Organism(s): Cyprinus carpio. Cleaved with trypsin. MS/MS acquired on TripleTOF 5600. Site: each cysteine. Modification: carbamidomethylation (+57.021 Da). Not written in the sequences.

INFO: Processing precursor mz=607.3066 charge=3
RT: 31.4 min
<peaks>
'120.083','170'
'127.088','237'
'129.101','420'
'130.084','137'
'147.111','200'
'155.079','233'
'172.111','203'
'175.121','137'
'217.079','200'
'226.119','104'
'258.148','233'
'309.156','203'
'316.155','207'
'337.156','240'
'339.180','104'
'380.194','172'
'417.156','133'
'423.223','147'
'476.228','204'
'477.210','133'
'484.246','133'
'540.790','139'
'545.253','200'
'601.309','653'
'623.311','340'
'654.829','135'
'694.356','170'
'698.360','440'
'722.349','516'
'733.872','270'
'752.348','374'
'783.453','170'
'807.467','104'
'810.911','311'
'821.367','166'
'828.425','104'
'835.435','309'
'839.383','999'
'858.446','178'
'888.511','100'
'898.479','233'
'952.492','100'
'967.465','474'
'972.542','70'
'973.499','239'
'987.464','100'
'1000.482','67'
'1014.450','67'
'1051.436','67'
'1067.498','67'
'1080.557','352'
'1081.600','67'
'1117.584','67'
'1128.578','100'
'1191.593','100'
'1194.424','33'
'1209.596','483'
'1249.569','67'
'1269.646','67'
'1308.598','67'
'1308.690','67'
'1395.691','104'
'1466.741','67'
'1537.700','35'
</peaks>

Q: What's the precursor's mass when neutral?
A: Neutral mass: 1818.898 Da; formula: (m/z − 1.00728) × 3.

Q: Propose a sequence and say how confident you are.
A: QAGPASVELKSEAEFEK [very high]

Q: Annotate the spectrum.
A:
120.083 imm(F)
129.101 y1-H2O
130.084 y1-NH3
147.111 y1
172.111 a2
226.119 int AGP
258.148 y2-H2O
337.156 b4-NH3
423.223 y3
484.246 y8 2+
540.790 y9 2+
601.309 p-H2O 3+
623.311 y5
654.829 y11 2+
698.360 y12 2+
722.349 b8-H2O
733.872 y13 2+
752.348 y6
810.911 y15 2+
821.367 y7-H2O
835.435 b9-H2O
839.383 y7
967.465 y8
1080.557 y9
1191.593 y10-H2O
1209.596 y10
1308.690 y11
1395.691 y12
1466.741 y13

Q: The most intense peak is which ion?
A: m/z 839.383 represents y7, namely the last 7 residues (SEAEFEK), charge 1+.

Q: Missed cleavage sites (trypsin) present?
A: Yes: after K10 (1 in all).